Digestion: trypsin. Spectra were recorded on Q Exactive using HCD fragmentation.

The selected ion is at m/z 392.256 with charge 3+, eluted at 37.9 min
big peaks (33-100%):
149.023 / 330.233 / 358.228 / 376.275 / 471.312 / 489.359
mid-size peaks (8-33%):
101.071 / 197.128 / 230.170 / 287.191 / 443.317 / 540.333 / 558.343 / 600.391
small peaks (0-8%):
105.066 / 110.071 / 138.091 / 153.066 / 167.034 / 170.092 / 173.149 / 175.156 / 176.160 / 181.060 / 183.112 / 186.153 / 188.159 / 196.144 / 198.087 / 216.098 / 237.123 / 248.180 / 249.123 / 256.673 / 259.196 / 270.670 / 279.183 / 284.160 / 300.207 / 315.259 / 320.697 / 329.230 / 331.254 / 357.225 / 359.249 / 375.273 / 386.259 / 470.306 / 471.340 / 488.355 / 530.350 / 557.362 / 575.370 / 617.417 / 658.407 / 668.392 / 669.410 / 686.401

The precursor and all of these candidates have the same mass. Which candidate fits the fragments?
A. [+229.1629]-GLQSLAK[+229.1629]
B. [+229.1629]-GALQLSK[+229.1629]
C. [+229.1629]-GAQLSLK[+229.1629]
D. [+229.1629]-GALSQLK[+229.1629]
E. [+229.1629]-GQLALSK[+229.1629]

The answer is D. In terms of matched b and y ions, the counts are 2 for A, 4 for B, 5 for C, 8 for D and 2 for E.

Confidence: almost certain
Fragment ions: 101.071 -> Imm-Q, 198.087 -> SQ-H2O internal, 216.098 -> SQ internal, 230.170 -> cleaved tag, 259.196 -> a1, 287.191 -> b1, 330.233 -> a2, 358.228 -> b2, 359.249 -> y1-NH3, 376.275 -> y1, 443.317 -> a3, 471.312 -> b3, 489.359 -> y2, 530.350 -> a4, 540.333 -> b4-H2O, 558.343 -> b4, 600.391 -> y3-NH3, 617.417 -> y3, 658.407 -> a5, 668.392 -> b5-H2O, 686.401 -> b5